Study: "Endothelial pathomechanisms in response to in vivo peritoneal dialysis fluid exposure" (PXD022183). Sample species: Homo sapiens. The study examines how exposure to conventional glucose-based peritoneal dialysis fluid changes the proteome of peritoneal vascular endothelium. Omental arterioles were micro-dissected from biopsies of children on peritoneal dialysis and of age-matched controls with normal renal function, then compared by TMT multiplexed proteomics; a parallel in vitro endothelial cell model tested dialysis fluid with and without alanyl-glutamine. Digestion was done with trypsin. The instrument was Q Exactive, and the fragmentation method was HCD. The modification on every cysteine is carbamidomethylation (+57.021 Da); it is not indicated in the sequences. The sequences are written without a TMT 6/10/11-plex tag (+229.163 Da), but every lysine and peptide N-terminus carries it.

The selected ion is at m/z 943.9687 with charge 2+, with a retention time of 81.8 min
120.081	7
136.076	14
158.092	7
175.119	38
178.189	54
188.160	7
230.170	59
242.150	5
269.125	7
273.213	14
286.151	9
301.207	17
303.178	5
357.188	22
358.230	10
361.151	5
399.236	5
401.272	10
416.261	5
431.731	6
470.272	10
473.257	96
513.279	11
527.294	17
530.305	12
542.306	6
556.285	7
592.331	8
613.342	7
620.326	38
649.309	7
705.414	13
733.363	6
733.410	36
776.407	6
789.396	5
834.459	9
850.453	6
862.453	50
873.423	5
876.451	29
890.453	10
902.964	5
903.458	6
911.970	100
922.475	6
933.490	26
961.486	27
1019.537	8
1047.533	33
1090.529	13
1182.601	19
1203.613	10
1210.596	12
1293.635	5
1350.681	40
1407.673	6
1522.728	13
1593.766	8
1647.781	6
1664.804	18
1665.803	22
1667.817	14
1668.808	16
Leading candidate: AGDFLEANYM(+15.99)NLQR
Confidence: very strong, 99%
Alternatives: none
Elemental formula: C79[13C]4H128N21[15N]O26S
Calculated mass: 1885.9195 Da
Bonds covered: 13 of 13
Source protein: Complement C3 (C3, P01024)
Residues: 1172-1185
Order not fixed by the main ion series: none
Labelled peaks: imm(F) (120.08), imm(Y) (136.08), y1-NH3 (158.09), y1 (175.12), intact tag (230.17), internal LQ (242.15), a1 (273.21), y2-NH3 (286.15), b1 (301.21), y2 (303.18), b2 (358.23), y3-NH3 (399.24), y3 (416.26), b3 (473.26), y4-NH3 (513.28), y4 (530.31), a4 (592.33), y5-CH4SO (613.34), b4 (620.33), a5 (705.41), b5 (733.41), y6-CH4SO (776.41), a6 (834.46), b6 (862.45), y7-CH4SO (890.45), precursor-CH4SO(2+) (911.97), b7 (933.49), y8-CH4SO (961.49), a8 (1019.54), b8 (1047.53), y9-CH4SO (1090.53), a9 (1182.60), y10-CH4SO (1203.61), b9 (1210.60), b10-CH4SO (1293.64), y11-CH4SO (1350.68), b11-CH4SO (1407.67), y13-CH4SO (1522.73)